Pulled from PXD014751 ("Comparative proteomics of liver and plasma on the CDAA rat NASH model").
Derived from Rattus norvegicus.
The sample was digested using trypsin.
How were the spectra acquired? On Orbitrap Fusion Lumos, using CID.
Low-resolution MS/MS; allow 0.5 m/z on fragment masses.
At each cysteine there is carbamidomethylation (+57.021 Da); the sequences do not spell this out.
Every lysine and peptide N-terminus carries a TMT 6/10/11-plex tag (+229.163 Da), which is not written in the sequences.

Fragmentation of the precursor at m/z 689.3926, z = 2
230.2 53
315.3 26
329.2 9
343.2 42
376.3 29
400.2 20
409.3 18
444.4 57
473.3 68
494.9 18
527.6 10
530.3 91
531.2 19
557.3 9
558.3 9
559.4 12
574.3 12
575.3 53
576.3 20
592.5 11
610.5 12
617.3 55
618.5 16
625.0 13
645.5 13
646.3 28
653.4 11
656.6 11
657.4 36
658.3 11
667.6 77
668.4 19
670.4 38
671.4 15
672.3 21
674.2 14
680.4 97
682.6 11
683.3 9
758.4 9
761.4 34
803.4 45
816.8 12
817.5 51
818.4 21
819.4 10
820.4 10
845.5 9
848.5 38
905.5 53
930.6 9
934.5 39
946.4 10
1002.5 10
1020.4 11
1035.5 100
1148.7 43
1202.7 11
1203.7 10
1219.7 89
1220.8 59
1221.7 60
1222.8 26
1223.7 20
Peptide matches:
1. LTMDASGPK	firm, 99%
PTMs: only the fixed ones
Molecular formula: C54[13C]8H106N12[15N]2O18S
Calculated mass: 1376.7739 Da
Precursor mass error: -2.4 ppm
Bonds covered: 7 of 8
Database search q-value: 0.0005
Cleavage: one end was not made by the enzyme
Order not fixed by the main ion series: D4-A5
Peak assignments: a1+ = 315.3; b1+ = 343.2; y1+ = 376.3; b2+ = 444.4; y2+ = 473.3; y3+ = 530.3; y3+ iso1 = 531.2; b3-H2O+ = 557.3; b3+ = 575.3; b3+ iso1 = 576.3; y4+ = 617.3; y4+ iso1 = 618.5; b4-H2O+ = 672.3; parent-H2O++ = 680.4; b5+ = 761.4; y6+ = 803.4; a6+ = 820.4; b6+ = 848.5; b7+ = 905.5; y7+ = 934.5; b8+ = 1002.5; y8+ = 1035.5